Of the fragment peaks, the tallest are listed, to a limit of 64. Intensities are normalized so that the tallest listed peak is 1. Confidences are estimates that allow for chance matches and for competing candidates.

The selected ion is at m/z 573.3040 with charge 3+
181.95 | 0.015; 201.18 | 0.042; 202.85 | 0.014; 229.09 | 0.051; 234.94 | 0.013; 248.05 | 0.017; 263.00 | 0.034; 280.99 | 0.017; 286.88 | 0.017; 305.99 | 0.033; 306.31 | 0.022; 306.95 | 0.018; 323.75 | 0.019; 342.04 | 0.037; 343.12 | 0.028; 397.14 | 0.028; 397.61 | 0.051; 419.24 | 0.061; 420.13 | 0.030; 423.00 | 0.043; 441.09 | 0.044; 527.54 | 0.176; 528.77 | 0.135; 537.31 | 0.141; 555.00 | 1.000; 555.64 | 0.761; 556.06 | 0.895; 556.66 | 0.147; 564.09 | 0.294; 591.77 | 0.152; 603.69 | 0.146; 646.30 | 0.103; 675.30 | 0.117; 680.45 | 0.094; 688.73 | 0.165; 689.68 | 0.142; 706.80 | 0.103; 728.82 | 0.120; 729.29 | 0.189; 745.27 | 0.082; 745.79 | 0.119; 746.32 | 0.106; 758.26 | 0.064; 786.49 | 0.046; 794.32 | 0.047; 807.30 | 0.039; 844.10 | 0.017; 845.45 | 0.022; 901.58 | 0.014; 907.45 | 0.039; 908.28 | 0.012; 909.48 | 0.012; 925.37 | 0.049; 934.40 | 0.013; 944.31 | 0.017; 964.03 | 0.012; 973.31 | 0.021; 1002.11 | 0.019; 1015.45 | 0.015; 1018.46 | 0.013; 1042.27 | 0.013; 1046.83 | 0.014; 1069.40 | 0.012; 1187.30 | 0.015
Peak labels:
305.99 y2 +MR
419.24 y3 +L
646.30 y6 +GGL
397.14 y7 2+ +F
441.09 y8 2+ +S
603.69 y10 2+ +YY
688.73 y12 2+ +AV
745.79 y13 2+ +I
229.09 b2 +DL
342.04 b3 +I
675.30 b6 +AVY
925.37 b8 +YS
706.80 b13 2+
907.45 b8-H2O
201.18 a2
908.28 b8-H2O 13C
Peptide call: DLIAVYYSFGGLLMR
Probability: 90%
Runners-up: -
Modifications: none
Chemical formula: C81H124N18O21S
Monoisotopic mass: 1716.8909 Da
Mass error: -0.4 ppm
Share of listed intensity explained: 18%
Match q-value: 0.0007
Order taken from the database: D1-L2, A4-V5, G10-L12, M14-R15

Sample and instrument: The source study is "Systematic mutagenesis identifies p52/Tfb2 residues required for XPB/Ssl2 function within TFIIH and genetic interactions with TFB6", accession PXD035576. The analysed material came from Saccharomyces cerevisiae. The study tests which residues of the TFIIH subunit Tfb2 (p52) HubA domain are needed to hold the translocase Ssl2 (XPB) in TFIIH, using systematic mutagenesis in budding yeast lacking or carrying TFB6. The sample: material: Rad3-protein A immunoprecipitate (TFIIH) from whole-cell extract; medium: CSM minus leucine; extract: IgG pull-down, TEV elution, trypsin digest. Digestion was done with trypsin. Mass spectrometer used: Orbitrap Eclipse. Fragment m/z values are accurate only to about 0.5.